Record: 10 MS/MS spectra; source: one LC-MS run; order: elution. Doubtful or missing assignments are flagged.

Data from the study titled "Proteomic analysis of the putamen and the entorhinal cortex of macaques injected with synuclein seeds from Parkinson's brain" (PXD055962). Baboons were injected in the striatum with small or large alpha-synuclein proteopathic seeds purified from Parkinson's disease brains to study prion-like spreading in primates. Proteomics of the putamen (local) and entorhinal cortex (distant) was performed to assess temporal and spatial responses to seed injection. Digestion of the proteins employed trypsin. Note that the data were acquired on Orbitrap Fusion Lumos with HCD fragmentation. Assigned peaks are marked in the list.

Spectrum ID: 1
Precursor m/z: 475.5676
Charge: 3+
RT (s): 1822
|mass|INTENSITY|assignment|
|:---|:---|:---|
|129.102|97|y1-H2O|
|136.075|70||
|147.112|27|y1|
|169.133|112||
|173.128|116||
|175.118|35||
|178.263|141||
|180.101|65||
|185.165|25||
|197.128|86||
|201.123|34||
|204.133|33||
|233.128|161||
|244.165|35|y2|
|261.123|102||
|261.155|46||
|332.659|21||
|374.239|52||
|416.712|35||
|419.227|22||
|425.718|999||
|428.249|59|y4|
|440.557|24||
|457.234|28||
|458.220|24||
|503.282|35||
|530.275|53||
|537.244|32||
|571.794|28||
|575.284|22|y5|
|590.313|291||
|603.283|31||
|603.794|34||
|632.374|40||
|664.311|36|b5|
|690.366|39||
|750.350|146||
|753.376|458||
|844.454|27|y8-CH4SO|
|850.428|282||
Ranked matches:
1) (+57.02)-IMNTFSVM(+15.99)PSPK (prob. 0.35)

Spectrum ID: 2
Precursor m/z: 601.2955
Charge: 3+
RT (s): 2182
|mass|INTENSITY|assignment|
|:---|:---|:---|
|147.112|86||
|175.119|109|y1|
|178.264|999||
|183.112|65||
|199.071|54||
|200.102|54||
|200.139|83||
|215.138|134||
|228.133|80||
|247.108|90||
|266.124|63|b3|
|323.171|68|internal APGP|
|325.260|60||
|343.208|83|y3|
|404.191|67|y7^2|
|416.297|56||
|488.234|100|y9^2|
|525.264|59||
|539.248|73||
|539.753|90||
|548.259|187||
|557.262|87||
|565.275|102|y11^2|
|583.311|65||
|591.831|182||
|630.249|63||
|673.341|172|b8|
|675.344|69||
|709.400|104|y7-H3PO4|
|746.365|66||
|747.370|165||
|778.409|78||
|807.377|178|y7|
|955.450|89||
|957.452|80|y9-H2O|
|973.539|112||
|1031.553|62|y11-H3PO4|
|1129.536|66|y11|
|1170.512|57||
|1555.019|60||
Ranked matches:
1) GHAPPAAAPGPAPLSS(+79.97)PAR (prob. 0.70)
2) GHAPPAAAPGPAPLS(+79.97)SPAR (prob. 0.20)
Protein: Transmembrane protein 163 (TMEM163, A0A096NDI7)

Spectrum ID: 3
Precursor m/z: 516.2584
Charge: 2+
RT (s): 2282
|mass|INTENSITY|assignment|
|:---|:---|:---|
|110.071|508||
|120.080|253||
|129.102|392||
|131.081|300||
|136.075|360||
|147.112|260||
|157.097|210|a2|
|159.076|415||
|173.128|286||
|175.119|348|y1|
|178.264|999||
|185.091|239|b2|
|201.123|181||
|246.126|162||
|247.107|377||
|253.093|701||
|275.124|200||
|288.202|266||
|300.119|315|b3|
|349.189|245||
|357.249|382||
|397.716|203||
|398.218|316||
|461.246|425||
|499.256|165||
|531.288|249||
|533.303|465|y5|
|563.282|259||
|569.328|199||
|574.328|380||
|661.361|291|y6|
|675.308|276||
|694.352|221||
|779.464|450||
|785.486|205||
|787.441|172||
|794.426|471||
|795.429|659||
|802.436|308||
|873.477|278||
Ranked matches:
1) (+27.99)-GVDAQGTLSR (prob. 0.25)

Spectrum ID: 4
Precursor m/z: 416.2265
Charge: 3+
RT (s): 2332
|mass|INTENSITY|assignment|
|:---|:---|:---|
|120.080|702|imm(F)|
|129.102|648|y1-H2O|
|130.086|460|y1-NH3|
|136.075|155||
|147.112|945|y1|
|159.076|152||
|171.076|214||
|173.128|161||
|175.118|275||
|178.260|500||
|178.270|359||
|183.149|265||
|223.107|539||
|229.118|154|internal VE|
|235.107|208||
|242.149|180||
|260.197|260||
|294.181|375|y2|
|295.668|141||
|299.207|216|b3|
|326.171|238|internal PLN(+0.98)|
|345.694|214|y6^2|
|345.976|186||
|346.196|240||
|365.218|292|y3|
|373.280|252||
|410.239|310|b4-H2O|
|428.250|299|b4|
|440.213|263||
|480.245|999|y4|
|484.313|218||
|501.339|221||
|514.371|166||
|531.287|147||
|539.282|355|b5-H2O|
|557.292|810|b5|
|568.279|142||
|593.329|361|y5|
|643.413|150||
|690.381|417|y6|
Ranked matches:
1) KAVEEPLN(+0.98)AFK (prob. 0.99)
Mass error: -2.3 ppm
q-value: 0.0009
Protein: Leukocyte surface antigen CD47 (CD47, A0A096NQZ6)

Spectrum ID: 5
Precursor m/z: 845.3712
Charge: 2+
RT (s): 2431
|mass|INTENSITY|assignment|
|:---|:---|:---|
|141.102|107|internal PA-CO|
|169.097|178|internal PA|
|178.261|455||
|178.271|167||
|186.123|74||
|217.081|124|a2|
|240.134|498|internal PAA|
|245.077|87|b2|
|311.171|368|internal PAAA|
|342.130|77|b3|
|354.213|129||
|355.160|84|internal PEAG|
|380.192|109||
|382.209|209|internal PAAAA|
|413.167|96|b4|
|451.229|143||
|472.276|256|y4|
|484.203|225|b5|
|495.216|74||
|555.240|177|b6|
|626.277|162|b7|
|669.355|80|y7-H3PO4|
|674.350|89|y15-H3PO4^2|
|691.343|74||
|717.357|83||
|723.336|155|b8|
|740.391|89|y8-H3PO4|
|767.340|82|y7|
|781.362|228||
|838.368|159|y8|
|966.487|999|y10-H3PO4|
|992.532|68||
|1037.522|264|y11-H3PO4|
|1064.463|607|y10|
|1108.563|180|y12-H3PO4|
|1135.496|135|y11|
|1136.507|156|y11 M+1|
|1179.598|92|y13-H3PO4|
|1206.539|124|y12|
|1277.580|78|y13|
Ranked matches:
1) DEPAAAAPEAGAS(+79.97)PVEK (prob. 0.95)
Mass error: -1.0 ppm
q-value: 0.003
Protein: Myristoylated alanine-rich C-kinase substrate (MARCKS, A0A8I5NF96)

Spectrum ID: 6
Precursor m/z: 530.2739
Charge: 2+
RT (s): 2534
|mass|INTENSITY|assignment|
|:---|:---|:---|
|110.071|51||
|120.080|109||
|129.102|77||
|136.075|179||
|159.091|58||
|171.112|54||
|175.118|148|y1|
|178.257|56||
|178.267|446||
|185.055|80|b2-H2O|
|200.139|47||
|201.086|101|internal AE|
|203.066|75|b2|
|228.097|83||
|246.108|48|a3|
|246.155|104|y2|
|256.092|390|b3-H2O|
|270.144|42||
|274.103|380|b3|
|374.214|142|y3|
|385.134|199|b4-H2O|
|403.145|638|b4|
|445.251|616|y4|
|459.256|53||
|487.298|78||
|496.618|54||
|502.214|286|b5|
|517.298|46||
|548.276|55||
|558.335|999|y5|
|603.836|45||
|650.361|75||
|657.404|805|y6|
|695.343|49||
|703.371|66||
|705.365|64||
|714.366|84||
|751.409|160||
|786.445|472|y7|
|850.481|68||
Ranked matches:
1) (+27.99)-SSAEVIAQAR (prob. 0.80)

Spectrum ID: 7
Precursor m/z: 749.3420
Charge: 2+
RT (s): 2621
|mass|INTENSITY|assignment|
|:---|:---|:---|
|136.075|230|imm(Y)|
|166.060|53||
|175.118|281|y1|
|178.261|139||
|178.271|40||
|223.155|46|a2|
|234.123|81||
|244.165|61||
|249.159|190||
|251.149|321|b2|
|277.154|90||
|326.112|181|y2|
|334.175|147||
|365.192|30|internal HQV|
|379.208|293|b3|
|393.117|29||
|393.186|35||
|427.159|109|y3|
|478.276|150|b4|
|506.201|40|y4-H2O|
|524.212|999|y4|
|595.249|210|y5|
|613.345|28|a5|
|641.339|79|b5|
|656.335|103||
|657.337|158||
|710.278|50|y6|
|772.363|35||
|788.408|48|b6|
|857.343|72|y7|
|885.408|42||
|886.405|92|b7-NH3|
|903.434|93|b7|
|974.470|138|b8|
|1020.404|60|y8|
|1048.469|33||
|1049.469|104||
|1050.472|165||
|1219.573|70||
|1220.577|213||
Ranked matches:
1) LHQVYFDAPTC(+47.98)R (prob. 0.90)
Mass error: -1.6 ppm
Protein: Synaptophysin (SYP, A0A096MN00)

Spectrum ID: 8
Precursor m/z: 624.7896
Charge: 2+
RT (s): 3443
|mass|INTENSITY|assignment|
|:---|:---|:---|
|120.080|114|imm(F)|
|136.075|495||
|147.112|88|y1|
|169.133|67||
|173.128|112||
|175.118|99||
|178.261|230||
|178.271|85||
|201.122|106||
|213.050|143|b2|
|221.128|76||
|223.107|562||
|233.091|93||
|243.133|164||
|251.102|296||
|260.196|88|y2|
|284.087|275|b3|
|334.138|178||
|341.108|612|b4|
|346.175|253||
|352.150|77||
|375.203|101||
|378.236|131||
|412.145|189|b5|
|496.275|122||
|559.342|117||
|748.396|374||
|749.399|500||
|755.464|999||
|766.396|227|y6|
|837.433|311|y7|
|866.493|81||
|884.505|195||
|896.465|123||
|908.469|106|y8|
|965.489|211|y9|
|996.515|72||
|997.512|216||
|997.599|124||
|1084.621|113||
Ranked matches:
1) DN(-17.03)AGAATEEFIK (prob. 0.75)

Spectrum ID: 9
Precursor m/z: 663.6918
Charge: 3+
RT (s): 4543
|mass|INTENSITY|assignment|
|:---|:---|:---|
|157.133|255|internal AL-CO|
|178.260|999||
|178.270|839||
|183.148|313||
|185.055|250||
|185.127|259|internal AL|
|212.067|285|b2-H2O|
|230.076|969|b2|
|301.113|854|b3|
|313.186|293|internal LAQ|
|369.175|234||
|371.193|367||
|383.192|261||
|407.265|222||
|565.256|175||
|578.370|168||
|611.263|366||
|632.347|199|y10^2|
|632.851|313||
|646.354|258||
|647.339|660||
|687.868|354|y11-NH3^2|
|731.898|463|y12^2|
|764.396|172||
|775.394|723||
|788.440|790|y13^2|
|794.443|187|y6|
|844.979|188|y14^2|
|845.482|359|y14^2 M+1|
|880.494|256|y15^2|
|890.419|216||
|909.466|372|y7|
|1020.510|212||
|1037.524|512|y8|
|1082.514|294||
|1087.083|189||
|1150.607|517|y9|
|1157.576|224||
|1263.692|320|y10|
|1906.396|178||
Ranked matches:
1) DNALLAQLIQDK(+57.02)LDAYK (prob. 0.45)
2) DNALLAQLIQDKLDAYK(+57.02) (prob. 0.15)
3) DNALLAQLIQDKLD(+57.02)AYK (prob. 0.10)

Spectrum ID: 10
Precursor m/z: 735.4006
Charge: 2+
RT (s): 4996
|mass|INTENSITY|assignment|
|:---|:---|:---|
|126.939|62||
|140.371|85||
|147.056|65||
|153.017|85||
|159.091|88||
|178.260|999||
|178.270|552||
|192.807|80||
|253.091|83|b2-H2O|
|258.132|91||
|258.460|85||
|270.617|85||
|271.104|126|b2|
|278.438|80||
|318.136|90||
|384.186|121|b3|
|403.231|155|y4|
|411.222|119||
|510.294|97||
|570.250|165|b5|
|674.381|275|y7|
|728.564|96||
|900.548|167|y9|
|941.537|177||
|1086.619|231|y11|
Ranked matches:
1) (+27.99)-QNLGELIGTLNAAK (prob. 0.40)